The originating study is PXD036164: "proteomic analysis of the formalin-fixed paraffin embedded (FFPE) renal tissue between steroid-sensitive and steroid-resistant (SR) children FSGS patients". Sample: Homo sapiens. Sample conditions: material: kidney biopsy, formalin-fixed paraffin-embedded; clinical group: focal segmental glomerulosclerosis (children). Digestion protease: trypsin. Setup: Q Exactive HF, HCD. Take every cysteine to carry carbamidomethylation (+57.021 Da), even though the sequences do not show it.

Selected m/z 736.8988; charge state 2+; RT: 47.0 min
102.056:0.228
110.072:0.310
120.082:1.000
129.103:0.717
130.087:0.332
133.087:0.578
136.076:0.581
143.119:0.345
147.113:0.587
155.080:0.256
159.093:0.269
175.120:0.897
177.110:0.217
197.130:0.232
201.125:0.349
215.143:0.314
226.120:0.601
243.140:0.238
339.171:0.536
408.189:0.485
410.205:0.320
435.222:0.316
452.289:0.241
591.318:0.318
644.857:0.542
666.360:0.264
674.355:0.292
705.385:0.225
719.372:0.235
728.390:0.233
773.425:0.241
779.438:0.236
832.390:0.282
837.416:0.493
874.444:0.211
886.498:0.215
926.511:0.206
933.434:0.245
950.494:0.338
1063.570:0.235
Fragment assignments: 129.103 [y1-H2O], 226.120 [int APG], 147.113 [y1], 644.857 [y14(2+)], 339.171 [b4], 837.416 [y9], 950.494 [y10], 130.087 [y1-NH3], 410.205 [b5], 591.318 [y7], 435.222 [y5], 452.289 [int PGALL], 1063.570 [y11], 728.390 [precursor-NH3(2+)], 886.498 [y10-CH4SO]
Best match: [Acetyl]-AAPGALLVM[Oxidation]GVSGSGK [very high]
Modifications: acetylation on the N-terminus and oxidation on M9 | Molecular formula: C63H109N17O21S | Error: +8.5 ppm | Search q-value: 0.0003 | Protein match: Probable gluconokinase (IDNK, Q5T6J7) | Observed mass: 1471.783 Da